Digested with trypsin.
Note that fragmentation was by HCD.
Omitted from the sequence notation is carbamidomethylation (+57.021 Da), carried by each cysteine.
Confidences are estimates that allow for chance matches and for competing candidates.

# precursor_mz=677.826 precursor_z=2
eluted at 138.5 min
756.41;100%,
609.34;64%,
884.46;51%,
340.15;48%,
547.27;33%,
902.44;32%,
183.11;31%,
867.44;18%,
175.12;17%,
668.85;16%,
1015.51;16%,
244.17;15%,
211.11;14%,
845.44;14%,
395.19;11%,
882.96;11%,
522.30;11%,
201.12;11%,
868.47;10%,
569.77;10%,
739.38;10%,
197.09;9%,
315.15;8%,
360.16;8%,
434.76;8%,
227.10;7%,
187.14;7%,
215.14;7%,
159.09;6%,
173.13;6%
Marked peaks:
m/z 756.41: y6
m/z 609.34: y5
m/z 884.46: y7
m/z 340.15: b3
m/z 183.11: a2
m/z 867.44: y7-NH3
m/z 175.12: y1
m/z 1015.51: y8
m/z 211.11: b2
m/z 522.30: y4
m/z 739.38: y6-NH3
m/z 360.16: internal VEM
Interpretation: (pyro)-QVEMQFSSFLR - 99%
PTMs: cyclisation to pyroglutamate on the N-terminus | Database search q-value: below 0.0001 | Protein match: Purine nucleoside phosphorylase (B9G79_00440, A0A1Z3N3T5) | Precursor neutral mass: 1353.637 Da